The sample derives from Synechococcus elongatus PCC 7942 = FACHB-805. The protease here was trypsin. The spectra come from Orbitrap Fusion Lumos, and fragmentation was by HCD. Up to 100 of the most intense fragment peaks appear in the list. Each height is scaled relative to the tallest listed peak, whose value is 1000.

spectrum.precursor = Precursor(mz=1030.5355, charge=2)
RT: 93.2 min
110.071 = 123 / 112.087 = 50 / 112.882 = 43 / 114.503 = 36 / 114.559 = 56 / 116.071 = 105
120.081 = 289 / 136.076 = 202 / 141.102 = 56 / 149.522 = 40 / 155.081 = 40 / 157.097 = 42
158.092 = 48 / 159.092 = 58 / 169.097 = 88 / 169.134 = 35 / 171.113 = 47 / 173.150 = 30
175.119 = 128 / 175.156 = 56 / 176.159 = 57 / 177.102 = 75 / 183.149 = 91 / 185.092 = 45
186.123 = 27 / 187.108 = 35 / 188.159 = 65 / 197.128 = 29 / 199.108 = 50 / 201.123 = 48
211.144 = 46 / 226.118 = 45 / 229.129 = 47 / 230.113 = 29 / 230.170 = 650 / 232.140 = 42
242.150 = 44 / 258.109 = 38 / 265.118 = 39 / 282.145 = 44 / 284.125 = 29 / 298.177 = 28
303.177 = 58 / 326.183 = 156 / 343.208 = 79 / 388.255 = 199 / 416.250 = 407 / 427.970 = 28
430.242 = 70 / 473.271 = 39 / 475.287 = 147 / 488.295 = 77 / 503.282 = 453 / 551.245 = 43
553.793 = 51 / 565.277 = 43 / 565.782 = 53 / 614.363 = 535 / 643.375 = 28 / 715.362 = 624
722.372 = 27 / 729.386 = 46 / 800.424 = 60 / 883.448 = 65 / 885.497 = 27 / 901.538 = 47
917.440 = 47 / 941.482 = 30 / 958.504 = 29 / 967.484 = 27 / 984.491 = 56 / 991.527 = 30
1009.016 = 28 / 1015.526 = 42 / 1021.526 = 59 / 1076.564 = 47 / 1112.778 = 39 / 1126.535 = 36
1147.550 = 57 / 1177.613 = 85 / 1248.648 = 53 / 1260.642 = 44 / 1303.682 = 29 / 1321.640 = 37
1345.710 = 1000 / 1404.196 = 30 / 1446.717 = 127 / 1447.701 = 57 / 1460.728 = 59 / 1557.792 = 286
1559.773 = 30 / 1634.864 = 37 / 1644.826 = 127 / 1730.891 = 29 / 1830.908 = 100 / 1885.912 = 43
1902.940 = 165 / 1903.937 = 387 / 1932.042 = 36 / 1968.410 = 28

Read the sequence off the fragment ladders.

The 2+ precursor ion, m/z 1030.5355, has neutral mass 2059.056 Da.

y series, read from the C-terminus, starting from water plus a proton (19.018):
y1 175.119: +156.101 = R
y3 343.208: +168.089 = tentatively A + P, order unknown
y4 430.242: +87.034 = S
y6 614.363: +184.121 = tentatively A + L/I, order unknown
y7 729.386: +115.023 = a gap consistent with D
y8 800.424: +71.038 = A
y10 1076.564: +276.140 = tentatively L/I + Y, order unknown
y11 1177.613: +101.049 = T
y12 1248.648: +71.035 = A
y13 1345.710: +97.062 = P
y14 1460.728: +115.018 = D
y15 1557.792: +97.064 = P
y16 1644.826: +87.034 = S
Last y ion to MH+: 415.24 = W with the terminal +229.16

The b series is read from the N-terminus and starts from a proton (1.007):
b1 416.250: +415.243 = W with the terminal +229.16
b2 503.282: +87.032 = S
b4 715.362: +212.080 = tentatively D + P, order unknown
b6 883.448: +168.086 = tentatively A + P, order unknown
b7 984.491: +101.043 = T
b8 1147.550: +163.059 = Y
b9 1260.642: +113.092 = L/I
b 1446.717: +186.075 = tentatively W, or A + D, or E + G, order unknown

Putting the steps together: (+229.16)-WSPDPATYLA{115.023}{184.121}S{168.089}R. This is not a full sequence. L stands for leucine or isoleucine, which have the same mass.

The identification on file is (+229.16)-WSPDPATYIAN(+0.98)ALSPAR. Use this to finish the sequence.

115.023: N(+0.98), 115.027 by calculation
184.121: AL, 184.121 by calculation
168.089: PA, 168.090 by calculation
Total: 2059.058 Da calculated, 2059.056 Da from the precursor.

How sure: almost certain
Peaks accounted for: 1345.71 y13, 230.17 cleaved tag, 715.36 b4, 614.36 y6, 503.28 b2, 416.25 b1, 1557.79 y15, 136.08 immonium Y, 388.26 a1, 326.18 y3-NH3, 475.29 a2, 175.12 y1, 1446.72 b11, 1644.83 y16, 169.10 int(PA), 1177.61 y11, 343.21 y3, 430.24 y4, 883.45 b6, 800.42 y8, 1460.73 y14, 1021.53 p-H2O²⁺, 159.09 immonium W, 1447.70 b11+i, 1147.55 b8, 984.49 b7, 141.10 int(PA-CO), 1248.65 y12, 112.09 immonium R-NH3, 158.09 y1-NH3, 201.12 int(LS), 1076.56 y10, 229.13 y2-NH3, 729.39 y7, 185.09 int(SP), 1260.64 b9, 1885.91 b16, 157.10 int(SP-CO), 265.12 int(TY), 258.11 int(AN(+0.98)A), 284.13 int(DPA), 298.18 int(LSP), 722.37 y14-NH3²⁺